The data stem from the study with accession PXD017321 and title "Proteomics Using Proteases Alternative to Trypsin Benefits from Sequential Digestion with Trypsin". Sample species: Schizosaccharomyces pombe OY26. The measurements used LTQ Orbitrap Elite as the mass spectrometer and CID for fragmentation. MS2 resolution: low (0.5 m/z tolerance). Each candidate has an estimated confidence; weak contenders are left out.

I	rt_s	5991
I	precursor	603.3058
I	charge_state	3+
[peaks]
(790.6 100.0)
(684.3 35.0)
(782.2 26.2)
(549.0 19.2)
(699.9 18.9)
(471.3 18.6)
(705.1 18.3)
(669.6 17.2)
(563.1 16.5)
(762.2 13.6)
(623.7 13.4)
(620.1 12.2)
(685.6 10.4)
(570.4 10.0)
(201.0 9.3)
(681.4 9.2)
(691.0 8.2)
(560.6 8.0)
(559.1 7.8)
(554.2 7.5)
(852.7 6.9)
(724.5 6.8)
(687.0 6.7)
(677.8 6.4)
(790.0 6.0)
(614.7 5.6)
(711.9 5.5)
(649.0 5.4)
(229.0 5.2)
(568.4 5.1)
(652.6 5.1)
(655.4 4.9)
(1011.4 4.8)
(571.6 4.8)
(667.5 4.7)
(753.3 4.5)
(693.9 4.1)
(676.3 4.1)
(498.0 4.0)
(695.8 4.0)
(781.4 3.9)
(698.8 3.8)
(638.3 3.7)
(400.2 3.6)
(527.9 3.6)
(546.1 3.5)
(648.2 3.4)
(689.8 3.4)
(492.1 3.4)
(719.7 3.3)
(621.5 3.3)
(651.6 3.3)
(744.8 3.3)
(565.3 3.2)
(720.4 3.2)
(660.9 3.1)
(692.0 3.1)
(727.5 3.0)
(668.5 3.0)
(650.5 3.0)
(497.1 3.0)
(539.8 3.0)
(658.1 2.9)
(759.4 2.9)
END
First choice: DLGNYERYLNVTLTH
Confidence: 99%
Lower-ranked matches: nothing close
Modifications: none; Molecular formula: C80H122N22O26; Calculated monoisotopic mass: 1806.8901 Da; Precursor error: +3.0 ppm; Matched intensity: 49%; Bonds covered: 8 of 14; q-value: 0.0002; Source protein: CTP synthase (ura7, O42644); Taxon: Schizosaccharomyces pombe; Measured neutral mass: 1806.896 Da
Peak identities:
ion	m/z
y4	471.3
y5	570.4
y6	684.3
y10^2	623.7
y11^2	705.1
y12^2	762.2
y13^2	790.6
b2	229.0
b4	400.2
b8	1011.4
b10^2	620.1
b11^2	669.6
a2	201.0
b5 or b9^2	563.1